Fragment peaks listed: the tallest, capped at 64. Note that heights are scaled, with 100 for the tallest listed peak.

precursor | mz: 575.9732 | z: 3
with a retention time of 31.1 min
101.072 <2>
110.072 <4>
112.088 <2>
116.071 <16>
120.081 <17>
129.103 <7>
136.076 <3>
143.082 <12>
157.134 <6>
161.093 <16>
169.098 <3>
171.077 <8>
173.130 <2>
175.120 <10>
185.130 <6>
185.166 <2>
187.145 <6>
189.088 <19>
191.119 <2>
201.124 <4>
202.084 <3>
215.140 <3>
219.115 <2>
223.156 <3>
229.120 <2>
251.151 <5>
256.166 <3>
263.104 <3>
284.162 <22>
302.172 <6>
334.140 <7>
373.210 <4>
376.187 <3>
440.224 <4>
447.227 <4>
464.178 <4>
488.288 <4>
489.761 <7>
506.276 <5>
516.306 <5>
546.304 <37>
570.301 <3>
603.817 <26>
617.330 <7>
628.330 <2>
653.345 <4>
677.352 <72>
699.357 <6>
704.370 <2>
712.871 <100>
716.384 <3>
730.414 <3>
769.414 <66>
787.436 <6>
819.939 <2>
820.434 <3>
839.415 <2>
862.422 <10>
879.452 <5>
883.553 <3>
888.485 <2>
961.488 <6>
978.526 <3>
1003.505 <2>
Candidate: STLAFDIVYAEGQRR
Conf.: 99%
Other candidates: n/a
Modified residues: none | Chemical formula: C76H120N22O24 | Theoretical neutral mass: 1724.8846 Da | Precursor error: +7.6 ppm | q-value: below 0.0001 | Neutral mass: 1724.898 Da
What each peak is: 101.072 immonium Q | 112.088 immonium R-NH3 | 120.081 immonium F | 136.076 immonium Y | 157.134 internal-LA-CO | 161.093 a(2) | 171.077 b(2)-H2O | 175.120 y(1) | 185.130 internal-LA | 187.145 internal-TL-CO | 189.088 b(2) | 191.119 internal-AF-CO | 201.124 internal-DI-CO | 215.140 internal-TL | 219.115 internal-AF | 229.120 internal-DI | 263.104 internal-FD | 284.162 b(3)-H2O | 302.172 b(3) | 334.140 internal-AFD | 373.210 b(4) | 376.187 internal-FDI | 440.224 y(7)++ | 447.227 internal-LAFD | 489.761 y(8)++ | 516.306 y(4) | 546.304 y(9)++ | 570.301 parent-NH3+++ | 603.817 y(10)++ | 677.352 y(11)++ | 699.357 y(6)-NH3 | 712.871 y(12)++ | 716.384 y(6) | 769.414 y(13)++ | 819.939 y(14)++ | 820.434 y(14)++ 13C | 862.422 y(7)-NH3 | 879.452 y(7) | 961.488 y(8)-NH3

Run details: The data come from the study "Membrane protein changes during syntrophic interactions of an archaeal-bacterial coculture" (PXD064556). Species listed for the study: Nitratidesulfovibrio vulgaris str. Hildenborough and Methanococcus maripaludis S2. Cleaved with trypsin. The mass spectrometer used was Orbitrap Exploris 480, with HCD as the fragmentation method.